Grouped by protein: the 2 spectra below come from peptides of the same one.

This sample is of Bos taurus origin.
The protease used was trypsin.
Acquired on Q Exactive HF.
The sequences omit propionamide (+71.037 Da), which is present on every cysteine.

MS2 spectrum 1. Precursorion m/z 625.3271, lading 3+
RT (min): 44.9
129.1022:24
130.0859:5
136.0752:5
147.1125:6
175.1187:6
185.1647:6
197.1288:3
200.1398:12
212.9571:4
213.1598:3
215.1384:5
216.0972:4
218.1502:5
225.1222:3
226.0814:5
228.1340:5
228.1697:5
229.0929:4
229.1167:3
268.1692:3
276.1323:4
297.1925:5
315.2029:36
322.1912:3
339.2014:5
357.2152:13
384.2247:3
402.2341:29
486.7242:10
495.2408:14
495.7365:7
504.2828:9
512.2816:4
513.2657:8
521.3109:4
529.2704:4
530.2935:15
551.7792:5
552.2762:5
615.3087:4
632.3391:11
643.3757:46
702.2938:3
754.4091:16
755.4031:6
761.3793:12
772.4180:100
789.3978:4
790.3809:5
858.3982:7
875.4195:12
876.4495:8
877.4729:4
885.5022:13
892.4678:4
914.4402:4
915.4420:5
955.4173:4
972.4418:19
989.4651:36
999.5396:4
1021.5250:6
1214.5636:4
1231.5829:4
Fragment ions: y1 +K at 147.1125, y2 +A at 218.1502, y3 +P at 315.2029, y4 +S at 402.2341, y5 +Q at 530.2935, y6 +L at 643.3757, y6^2+ at 322.1912, y7 +E at 772.4180, y8 +I at 885.5022, y9 +N at 999.5396, b2 +KV at 228.1697, b3 +E at 357.2152, b4 +F at 504.2828, b5 +Q at 632.3391, b6 +E at 761.3793, b7 +N at 875.4195, b8 +N at 989.4651, b8^2+ at 495.2408, b9^2+ +I at 551.7792, b10 +E at 1231.5829, y1-H2O at 129.1022, y1-NH3 at 130.0859, y2-H2O at 200.1398, y3-H2O at 297.1925, y4-H2O at 384.2247, y5-H2O at 512.2816, y5-NH3 at 513.2657, y7-H2O at 754.4091, y7-NH3 at 755.4031, b3-H2O at 339.2014, b5-NH3 at 615.3087, b7-NH3 at 858.3982, b8-NH3 at 972.4418, b8-NH3^2+ at 486.7242, b10-NH3 at 1214.5636, int(QS) at 216.0972, int(NI) at 228.1340, int(NN) at 229.0929, int(VE) at 229.1167, int(FQ) at 276.1323, b9^2+ isotope at 552.2762
What it could be: {"KVEFQENNIELQSPAK": "99%"}

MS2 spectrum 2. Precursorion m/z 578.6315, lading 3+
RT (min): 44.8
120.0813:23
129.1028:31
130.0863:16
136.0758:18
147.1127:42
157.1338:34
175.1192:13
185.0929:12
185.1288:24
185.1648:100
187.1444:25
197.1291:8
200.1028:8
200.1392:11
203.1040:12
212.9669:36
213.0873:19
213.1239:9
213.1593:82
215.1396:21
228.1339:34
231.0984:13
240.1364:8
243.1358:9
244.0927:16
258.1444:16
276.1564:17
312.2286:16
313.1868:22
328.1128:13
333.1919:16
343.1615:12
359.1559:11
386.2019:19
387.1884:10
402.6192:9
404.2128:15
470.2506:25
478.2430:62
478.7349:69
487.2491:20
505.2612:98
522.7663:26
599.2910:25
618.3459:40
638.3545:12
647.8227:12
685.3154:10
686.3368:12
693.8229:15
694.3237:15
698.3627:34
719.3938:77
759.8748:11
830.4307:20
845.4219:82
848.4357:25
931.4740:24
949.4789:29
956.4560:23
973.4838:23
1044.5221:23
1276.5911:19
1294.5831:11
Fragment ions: y1 +K at 147.1127, y2 +E at 276.1564, y3 +Q at 404.2128, y4 +T at 505.2612, y5 +L at 618.3459, y6 +T at 719.3938, y7 +E at 848.4357, y8 +T at 949.4789, b2 +VL at 213.1593, b3 +V at 312.2286, y1-H2O at 129.1028, y1-NH3 at 130.0863, y2-H2O at 258.1444, y3-H2O at 386.2019, y3-NH3 at 387.1884, y4-H2O at 487.2491, y7-H2O at 830.4307, y8-H2O at 931.4740, y11-H2O at 1276.5911, b6-H2O at 638.3545, a2 at 185.1648, int(TL-CO) at 187.1444, int(TL-H2O) at 197.1291, int(VQ-CO) at 200.1392, int(TE-CO) at 203.1040, int(TE-H2O) at 213.0873, int(TL) at 215.1396, int(VQ) at 228.1339, int(TE) at 231.0984, int(QD) at 244.0927, int(VQD) at 343.1615, int(TQE) at 359.1559
What it could be: {"VLVQDTETETLTQEK": "99%"}
Probably co-isolated: LAQFVEHWK/2 at m/z 579.31, with b2 at 185.1288, b3 at 313.1868, y2 at 333.1919, y3 at 470.2506, y4 at 599.2910, y5 at 698.3627, y7 at 973.4838, y8 at 1044.5221

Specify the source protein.
A-kinase anchoring protein 12 (AKAP12, A0A3Q1MSB2).